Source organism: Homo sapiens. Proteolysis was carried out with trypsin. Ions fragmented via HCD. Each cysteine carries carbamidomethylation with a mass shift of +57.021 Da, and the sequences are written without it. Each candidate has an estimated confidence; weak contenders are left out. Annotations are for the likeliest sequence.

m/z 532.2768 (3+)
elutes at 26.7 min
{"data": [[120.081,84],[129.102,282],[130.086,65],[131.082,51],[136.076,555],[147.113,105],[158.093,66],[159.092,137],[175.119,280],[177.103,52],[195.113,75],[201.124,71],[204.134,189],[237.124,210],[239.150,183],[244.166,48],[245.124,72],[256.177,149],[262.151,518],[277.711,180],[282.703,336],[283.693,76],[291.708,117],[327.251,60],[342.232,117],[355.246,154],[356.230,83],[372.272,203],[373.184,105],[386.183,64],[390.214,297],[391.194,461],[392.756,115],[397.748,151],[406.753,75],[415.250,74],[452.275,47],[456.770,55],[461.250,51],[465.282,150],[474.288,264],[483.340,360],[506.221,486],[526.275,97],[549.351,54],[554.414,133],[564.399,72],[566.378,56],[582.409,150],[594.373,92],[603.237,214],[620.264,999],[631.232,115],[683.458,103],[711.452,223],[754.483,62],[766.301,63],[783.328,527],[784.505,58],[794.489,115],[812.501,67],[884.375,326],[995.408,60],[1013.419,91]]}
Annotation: y1 (175.119), y2 (262.151), y3 (391.194), y4 (506.221), y5 (620.264), y6 (783.328), y7 (884.375), y8 (1013.419), b2 (256.177), b3 (355.246), b4 (483.340), b5 (582.409), b5++ (291.708), b6 (711.452), b6++ (356.230), b7 (812.501), b7++ (406.753), y1-NH3 (158.093), y2-NH3 (245.124), y3-H2O (373.184), y5-NH3 (603.237), y6-NH3 (766.301), y8-H2O (995.408), b2-NH3 (239.150), b2-NH3++ (120.081), b5-H2O (564.399), b5-H2O++ (282.703), b7-H2O (794.489), b7-H2O++ (397.748), a3 (327.251), a5 (554.414), a6 (683.458), a7 (784.505), prec-H2O+++ (526.275), immonium Y (136.076)
Best match: VRVKVETYNDESR
Posterior probability: 99%
Molecular formula: C67H111N21O24
Intensity explained: 69%
Neutral mass: 1593.809 Da
Residues the ladder does not order: V1-R2